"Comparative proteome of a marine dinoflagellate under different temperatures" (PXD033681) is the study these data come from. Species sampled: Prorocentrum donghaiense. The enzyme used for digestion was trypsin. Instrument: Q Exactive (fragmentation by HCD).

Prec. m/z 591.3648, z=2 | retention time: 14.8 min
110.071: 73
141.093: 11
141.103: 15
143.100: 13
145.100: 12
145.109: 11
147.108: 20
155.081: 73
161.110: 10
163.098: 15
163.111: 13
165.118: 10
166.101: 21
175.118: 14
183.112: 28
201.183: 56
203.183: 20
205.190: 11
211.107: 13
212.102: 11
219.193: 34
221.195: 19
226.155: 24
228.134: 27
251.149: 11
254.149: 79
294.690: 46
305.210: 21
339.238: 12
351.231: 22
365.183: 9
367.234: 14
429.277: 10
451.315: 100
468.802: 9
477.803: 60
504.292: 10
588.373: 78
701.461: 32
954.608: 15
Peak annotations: 451.315 [y(1) +K(itraq8)] | 588.373 [y(2) +H] | 701.461 [y(3) +L] | 429.277 [y(5)²⁺ +GV] | 477.803 [y(6)²⁺ +P] | 228.134 [b(2) +LN] | 211.107 [b(2)-NH3] | 365.183 [b(4)-NH3] | 254.149 [PGV internal] | 367.234 [PGVL internal] | 504.292 [PGVLH internal] | 110.071 [imm. H] | 305.210 [whole tag]
Proposed sequence: LNPGVLHK(itraq8), near certain
Calculated mass: 1180.7235 Da
Mass error: -7.1 ppm
Explained intensity: 49%
Bonds covered: 5 of 7
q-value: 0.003
Observed mass: 1180.715 Da
Order taken from the database: L1-N2, G4-V5